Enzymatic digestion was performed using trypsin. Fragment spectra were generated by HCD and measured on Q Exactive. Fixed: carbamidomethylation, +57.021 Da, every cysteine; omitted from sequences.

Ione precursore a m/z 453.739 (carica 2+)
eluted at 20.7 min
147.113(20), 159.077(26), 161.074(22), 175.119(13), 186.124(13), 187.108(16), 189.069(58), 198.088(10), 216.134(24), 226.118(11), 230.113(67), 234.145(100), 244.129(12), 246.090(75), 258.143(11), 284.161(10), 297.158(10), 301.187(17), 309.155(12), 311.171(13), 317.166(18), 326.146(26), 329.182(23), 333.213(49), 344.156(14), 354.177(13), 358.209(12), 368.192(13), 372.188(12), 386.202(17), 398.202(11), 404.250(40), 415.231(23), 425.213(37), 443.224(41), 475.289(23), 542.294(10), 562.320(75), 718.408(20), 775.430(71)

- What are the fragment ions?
  147.113 (y1); 234.145 (y2); 333.213 (y3); 404.250 (y4); 475.289 (y5); 562.320 (y6); 718.408 (y8); 775.430 (y9); 189.069 (b2); 246.090 (b3); 216.134 (y2-H2O); 161.074 (a2); 159.077 (int SA); 187.108 (int VS); 226.118 (int GVS-H2O); 230.113 (int SAA); 244.129 (int GVS); 258.143 (int VSA); 329.182 (int VSAA)

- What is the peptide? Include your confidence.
  MGGVSAAVSK 0.99

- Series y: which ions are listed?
  y1, y2, y3, y4, y5, y6, y8 and y9.

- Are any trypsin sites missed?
  None present.

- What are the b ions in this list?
  b2 and b3.

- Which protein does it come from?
  ADP/ATP translocase (MMYC01_202288, A0A175W8L2), residues 22 to 31.